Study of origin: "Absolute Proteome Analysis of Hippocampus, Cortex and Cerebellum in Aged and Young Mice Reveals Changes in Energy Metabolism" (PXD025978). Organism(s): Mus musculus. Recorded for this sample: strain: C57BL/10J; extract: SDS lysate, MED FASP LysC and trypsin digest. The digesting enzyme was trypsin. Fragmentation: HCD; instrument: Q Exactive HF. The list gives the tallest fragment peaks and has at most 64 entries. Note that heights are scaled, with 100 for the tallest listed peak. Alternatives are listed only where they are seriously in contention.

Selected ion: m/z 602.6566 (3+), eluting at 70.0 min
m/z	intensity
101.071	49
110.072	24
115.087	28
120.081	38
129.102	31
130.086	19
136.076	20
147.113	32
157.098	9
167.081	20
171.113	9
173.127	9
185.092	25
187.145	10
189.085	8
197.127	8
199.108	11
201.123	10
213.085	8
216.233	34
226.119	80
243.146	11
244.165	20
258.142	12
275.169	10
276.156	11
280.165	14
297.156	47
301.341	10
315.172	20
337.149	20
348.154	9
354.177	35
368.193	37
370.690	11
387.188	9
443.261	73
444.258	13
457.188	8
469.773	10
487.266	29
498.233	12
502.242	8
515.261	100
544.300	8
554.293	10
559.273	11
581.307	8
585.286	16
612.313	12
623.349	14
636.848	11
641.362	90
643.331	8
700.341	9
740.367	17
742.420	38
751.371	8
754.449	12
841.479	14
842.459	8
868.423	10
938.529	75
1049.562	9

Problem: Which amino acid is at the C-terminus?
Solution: Lysine (K)

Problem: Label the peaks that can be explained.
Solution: [(101.071, "immonium Q"), (120.081, "immonium F"), (129.102, "y1-H2O"), (130.086, "y1-NH3"), (147.113, "y1"), (157.098, "int(PS-CO)"), (167.081, "int(PS-H2O)"), (171.113, "int(PT-CO)"), (173.127, "int(SL-CO)"), (185.092, "int(PS)"), (199.108, "int(PT)"), (201.123, "int(SL)"), (226.119, "b2"), (258.142, "y2-NH3"), (275.169, "y2"), (297.156, "b3"), (354.177, "int(PQQ)"), (368.193, "b4"), (443.261, "y4"), (469.773, "y9^2"), (487.266, "a5"), (498.233, "b5-NH3"), (515.261, "b5"), (612.313, "b6"), (623.349, "y6-H2O"), (641.362, "y6"), (740.367, "b7"), (754.449, "y7"), (841.479, "y8"), (868.423, "b8"), (938.529, "y9"), (1049.562, "y10-NH3")]

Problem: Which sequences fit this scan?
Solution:
1. PQAAFPQQPSLPTPAQK [99%]

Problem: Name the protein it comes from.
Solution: Synaptojanin-1 (Synj1, Q8CHC4), residues 1240 to 1256.

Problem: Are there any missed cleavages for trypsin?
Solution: No, none.

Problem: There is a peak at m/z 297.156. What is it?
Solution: m/z 297.156 = b3; the first 3 residues (PQA), charge 1+.

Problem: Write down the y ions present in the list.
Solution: y1, y2, y4, y6, y7, y8 and y9.